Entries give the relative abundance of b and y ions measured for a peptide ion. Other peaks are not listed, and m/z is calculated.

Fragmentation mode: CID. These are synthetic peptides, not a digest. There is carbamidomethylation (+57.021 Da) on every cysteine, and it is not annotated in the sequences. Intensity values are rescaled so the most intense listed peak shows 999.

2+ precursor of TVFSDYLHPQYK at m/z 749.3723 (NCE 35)
-----
310.176 | 63 y2
348.192 | 22 b3
393.219 | 3 y6(2+)
435.224 | 8 b4
438.235 | 34 y3
474.751 | 13 y7(2+)
482.232 | 2 b8(2+)
532.264 | 77 y8(2+)
535.287 | 817 y4
550.251 | 30 b5
575.780 | 89 y9(2+)
649.314 | 999 y10(2+)
672.346 | 295 y5
676.320 | 15 b11(2+)
698.848 | 31 y11(2+)
713.314 | 57 b6
785.430 | 139 y6
826.398 | 63 b7
948.494 | 173 y7
963.457 | 539 b8
1060.510 | 12 b9
1063.521 | 94 y8
1150.553 | 177 y9
1188.568 | 40 b10
1297.621 | 225 y10
1351.632 | 53 b11
1396.690 | 1 y11
-----

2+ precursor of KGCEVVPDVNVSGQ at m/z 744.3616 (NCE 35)
-----
291.130 | 82 y3
346.154 | 2 b3
390.198 | 21 y4
443.210 | 2 b8(2+)
475.197 | 7 b4
492.745 | 3 b9(2+)
504.241 | 89 y5
549.766 | 16 b10(2+)
574.265 | 111 b5
599.300 | 67 b11(2+)
603.310 | 19 y6
642.816 | 37 b12(2+)
671.327 | 54 b13(2+)
673.334 | 999 b6
718.337 | 20 y7
770.387 | 11 b7
815.389 | 912 y8
885.413 | 31 b8
914.458 | 121 y9
984.482 | 191 b9
1013.526 | 9 y10
1098.525 | 60 b10
1142.569 | 3 y11
1197.593 | 261 b11
1284.625 | 80 b12
1302.599 | 1 y12
1341.647 | 79 b13
1359.621 | 1 y13
-----

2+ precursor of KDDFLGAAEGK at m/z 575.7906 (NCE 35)
-----
204.134 | 267 y2
244.129 | 117 b2
310.158 | 1 b5(2+)
323.182 | 11 y7(2+)
333.177 | 72 y3
359.156 | 230 b3
374.187 | 2 b7(2+)
404.214 | 173 y4
409.706 | 6 b8(2+)
454.230 | 19 y9(2+)
474.227 | 4 b9(2+)
475.251 | 69 y5
502.738 | 2 b10(2+)
506.225 | 64 b4
532.273 | 601 y6
619.309 | 228 b5
645.357 | 314 y7
676.330 | 38 b6
747.367 | 138 b7
792.425 | 493 y8
818.404 | 127 b8
907.452 | 428 y9
947.447 | 595 b9
1004.468 | 116 b10
1022.479 | 999 y10
-----

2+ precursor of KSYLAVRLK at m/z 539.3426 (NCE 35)
-----
216.134 | 40 b2
258.187 | 6 y4(2+)
260.197 | 25 y2
282.163 | 3 b5(2+)
350.247 | 23 y6(2+)
379.198 | 30 b3
409.748 | 61 b7(2+)
416.298 | 80 y3
431.779 | 45 y7(2+)
466.290 | 185 b8(2+)
475.295 | 999 y8(2+)
492.282 | 72 b4
515.366 | 176 y4
563.319 | 44 b5
586.404 | 302 y5
662.387 | 55 b6
699.488 | 204 y6
818.488 | 80 b7
862.551 | 255 y7
931.572 | 164 b8
949.583 | 495 y8
-----

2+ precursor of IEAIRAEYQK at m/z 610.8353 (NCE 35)
-----
243.134 | 184 b2
275.171 | 64 y2
292.182 | 87 b5(2+)
314.171 | 88 b3
392.222 | 9 b7(2+)
397.711 | 10 y6(2+)
427.255 | 29 b4
438.235 | 345 y3
454.253 | 45 y7(2+)
473.753 | 42 b8(2+)
489.772 | 999 y8(2+)
537.783 | 36 b9(2+)
554.293 | 253 y9(2+)
567.277 | 34 y4
583.356 | 158 b5
638.314 | 85 y5
654.393 | 72 b6
783.436 | 750 b7
794.416 | 121 y6
907.500 | 76 y7
946.499 | 542 b8
978.537 | 326 y8
1074.558 | 810 b9
1107.579 | 32 y9
-----

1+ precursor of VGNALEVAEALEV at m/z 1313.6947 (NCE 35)
-----
431.250 | 1 y4
455.261 | 5 b5
560.293 | 6 y5
584.304 | 18 b6
631.330 | 4 y6
683.372 | 35 b7
730.398 | 17 y7
754.409 | 47 b8
859.441 | 9 y8
883.452 | 133 b9
954.489 | 484 b10
972.525 | 3 y9
1043.562 | 3 y10
1067.573 | 770 b11
1196.616 | 999 b12
1214.626 | 5 y12
-----

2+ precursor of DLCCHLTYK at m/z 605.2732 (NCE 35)
-----
229.118 | 56 b2
310.176 | 143 y2
331.187 | 5 y5(2+)
389.149 | 96 b3
411.202 | 320 y6(2+)
411.224 | 320 y3
450.689 | 13 b7(2+)
491.218 | 999 y7(2+)
524.308 | 166 y4
532.220 | 6 b8(2+)
547.760 | 792 y8(2+)
549.180 | 27 b4
661.367 | 200 y5
686.238 | 129 b5
799.323 | 302 b6
821.397 | 490 y6
900.370 | 225 b7
981.428 | 373 y7
1063.434 | 136 b8
1094.512 | 1 y8
-----

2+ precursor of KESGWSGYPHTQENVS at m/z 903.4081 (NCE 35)
-----
258.145 | 10 b2
319.161 | 1 y3
345.177 | 8 b3
402.198 | 5 b4
448.201 | 7 b8(2+)
448.204 | 7 y4
456.215 | 4 y8(2+)
565.257 | 24 b10(2+)
566.257 | 4 y10(2+)
576.262 | 25 y5
588.278 | 64 b5
615.781 | 7 b11(2+)
675.310 | 50 b6
677.310 | 23 y6
679.810 | 46 b12(2+)
702.813 | 3 y12(2+)
731.323 | 14 y13(2+)
732.331 | 39 b7
744.331 | 134 b13(2+)
774.839 | 9 y14(2+)
801.353 | 326 b14(2+)
814.369 | 49 y7
839.361 | 30 y15(2+)
850.887 | 999 b15(2+)
895.394 | 324 b8
911.422 | 237 y8
992.447 | 29 b9
1074.485 | 36 y9
1129.506 | 160 b10
1131.506 | 74 y10
1218.539 | 114 y11
1230.554 | 98 b11
1358.612 | 50 b12
1404.618 | 17 y12
1461.639 | 18 y13
1487.655 | 24 b13
1548.671 | 45 y14
1601.698 | 1 b14
1677.714 | 20 y15
-----